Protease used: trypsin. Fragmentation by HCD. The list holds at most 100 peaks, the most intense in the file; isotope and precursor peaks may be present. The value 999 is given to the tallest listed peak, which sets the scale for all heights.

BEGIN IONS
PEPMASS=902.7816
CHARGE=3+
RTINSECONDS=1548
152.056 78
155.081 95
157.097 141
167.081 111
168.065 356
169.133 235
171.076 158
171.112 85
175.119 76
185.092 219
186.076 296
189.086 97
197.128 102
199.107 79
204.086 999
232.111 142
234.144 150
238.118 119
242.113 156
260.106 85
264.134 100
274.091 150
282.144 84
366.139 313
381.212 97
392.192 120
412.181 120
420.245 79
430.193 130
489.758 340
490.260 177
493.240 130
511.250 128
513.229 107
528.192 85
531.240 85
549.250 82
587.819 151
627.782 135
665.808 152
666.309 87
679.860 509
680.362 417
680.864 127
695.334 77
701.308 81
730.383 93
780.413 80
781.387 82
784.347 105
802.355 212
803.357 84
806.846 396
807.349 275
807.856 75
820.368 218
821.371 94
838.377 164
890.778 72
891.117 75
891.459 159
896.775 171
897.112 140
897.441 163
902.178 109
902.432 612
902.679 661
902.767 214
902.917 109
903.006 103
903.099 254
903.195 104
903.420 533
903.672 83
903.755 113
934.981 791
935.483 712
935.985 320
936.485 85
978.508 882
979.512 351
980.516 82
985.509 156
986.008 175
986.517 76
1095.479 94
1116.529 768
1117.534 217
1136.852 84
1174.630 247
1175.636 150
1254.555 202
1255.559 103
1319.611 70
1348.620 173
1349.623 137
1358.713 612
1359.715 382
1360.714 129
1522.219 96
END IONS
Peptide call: TSASTTSTTPGPGTTPSPVPTTSTASVSK (99%)
Calculated mass: 2705.3243 Da
Precursor mass error: -0.5 ppm
Share of listed intensity explained: 52%
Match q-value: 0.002
Observed mass: 2705.323 Da
Termini: one end was not made by the enzyme
Ion assignments: [(155.081, "internal PG"), (157.097, "internal PS-28"), (167.081, "internal PS-18"), (169.133, "internal PV-28"), (171.076, "b2-18"), (171.112, "internal TP-28"), (185.092, "internal PS"), (189.086, "b2"), (197.128, "internal PV"), (199.107, "internal TP"), (234.144, "y2"), (242.113, "b3-18"), (264.134, "internal PSP-18"), (282.144, "internal PSP"), (381.212, "internal PSPV"), (420.245, "y4"), (430.193, "b5-18"), (489.758, "y10(2+)"), (490.260, "y10(2+) iso1"), (511.250, "internal PGPGTT"), (531.240, "b6-18"), (549.250, "b6"), (587.819, "y12(2+)"), (679.860, "y14(2+)"), (680.362, "y14(2+) iso1"), (680.864, "y14(2+) iso2"), (730.383, "y15(2+)"), (780.413, "y8"), (820.368, "b9-18"), (821.371, "b9-18 iso1"), (838.377, "b9"), (896.775, "p-18(3+)"), (897.112, "p-18(3+) iso1"), (897.441, "p-18(3+) iso2"), (934.981, "y20(2+)"), (935.483, "y20(2+) iso1"), (935.985, "y20(2+) iso2"), (936.485, "y20(2+) iso3"), (978.508, "y10"), (979.512, "y10 iso1"), (980.516, "y10 iso2"), (985.509, "y21(2+)"), (986.008, "y21(2+) iso1"), (986.517, "y21(2+) iso2"), (1174.630, "y12"), (1175.636, "y12 iso1"), (1348.620, "b15"), (1349.623, "b15 iso1"), (1358.713, "y14"), (1359.715, "y14 iso1"), (1360.714, "y14 iso2")]